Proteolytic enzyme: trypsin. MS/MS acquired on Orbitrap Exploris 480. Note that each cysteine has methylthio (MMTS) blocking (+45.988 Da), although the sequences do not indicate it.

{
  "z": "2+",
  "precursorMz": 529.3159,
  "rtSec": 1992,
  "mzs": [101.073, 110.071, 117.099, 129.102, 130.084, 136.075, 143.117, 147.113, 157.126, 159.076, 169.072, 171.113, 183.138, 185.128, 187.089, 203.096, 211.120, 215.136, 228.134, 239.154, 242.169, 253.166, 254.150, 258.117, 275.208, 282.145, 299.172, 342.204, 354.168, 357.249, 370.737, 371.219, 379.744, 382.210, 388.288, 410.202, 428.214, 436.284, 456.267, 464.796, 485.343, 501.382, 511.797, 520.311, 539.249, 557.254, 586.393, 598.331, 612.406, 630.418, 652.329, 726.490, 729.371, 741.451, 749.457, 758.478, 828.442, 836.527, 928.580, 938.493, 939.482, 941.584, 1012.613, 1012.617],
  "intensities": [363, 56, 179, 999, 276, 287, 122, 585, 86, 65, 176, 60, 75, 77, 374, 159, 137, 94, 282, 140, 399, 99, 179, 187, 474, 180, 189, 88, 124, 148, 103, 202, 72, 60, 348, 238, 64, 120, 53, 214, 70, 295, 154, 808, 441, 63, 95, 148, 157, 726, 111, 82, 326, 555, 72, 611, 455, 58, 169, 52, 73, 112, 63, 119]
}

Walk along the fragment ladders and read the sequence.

Converting the precursor at m/z 529.3159 (2+) to neutral mass gives 1056.617 Da.

Start at 19.018 (water plus a proton) and follow the y series from the C-terminus:
y1 147.113: +128.095 = K
y2 275.208: +128.095 = K
y3 388.288: +113.080 = L/I
y4 501.382: +113.094 = L/I
y5 630.418: +129.036 = E
y6 758.478: +128.060 = Q
y8 928.580: +170.102 = tentatively A + V, or G + L/I, order unknown
From the last y ion to the whole peptide (MH+): 129.04 = E

b series, reading in from the N-terminus, initial value a proton (1.007):
b(n) 428.214: +427.207 = a gap, left open
b(n) 557.254: +129.040 = E

What the steps support is E<gap 170.102>QELLKK; they leave the rest open. Read L as L or I.

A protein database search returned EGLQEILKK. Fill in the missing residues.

GL accounts for the 170.102 gap (calc. 170.106).
Its calculated mass is 1056.618 Da, and the precursor gives 1056.617.

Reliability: 0.99
Peak annotations: 129.10 y1-H2O, 130.08 y1-NH3, 143.12 internal-GL-CO, 147.11 y1, 159.08 a2, 171.11 internal-GL, 275.21 y2, 282.15 b3-H2O, 299.17 internal-GLQ, 370.74 y6-H2O^2, 379.74 y6^2, 388.29 y3, 410.20 b4-H2O, 428.21 b4, 436.28 y7^2, 456.27 b8^2, 464.80 y8^2, 501.38 y4, 520.31 parent-H2O^2, 539.25 b5-H2O, 557.25 b5, 612.41 y5-H2O, 630.42 y5, 652.33 b6-H2O, 741.45 y6-NH3, 758.48 y6, 928.58 y8